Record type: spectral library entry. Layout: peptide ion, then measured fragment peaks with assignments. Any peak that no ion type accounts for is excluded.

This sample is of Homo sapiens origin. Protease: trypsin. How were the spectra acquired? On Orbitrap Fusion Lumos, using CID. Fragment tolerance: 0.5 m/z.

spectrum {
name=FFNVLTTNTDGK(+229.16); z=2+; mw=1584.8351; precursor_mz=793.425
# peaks
(433.20 0.638) <y2>; (480.29 0.318) <a4>; (508.13 0.361) <b4>; (548.26 0.364) <y3>; (604.25 0.431) <b5-NH3>
(621.31 0.459) <b5>; (646.30 0.445) <y10++>; (649.22 0.397) <y4>; (705.30 0.387) <b6-NH3>; (763.32 0.764) <y5>
(764.39 0.491) <y5 13C>; (864.40 0.755) <y6>; (965.45 1.000) <y7>; (1078.56 0.744) <y8>
}
Chance of being right: 99%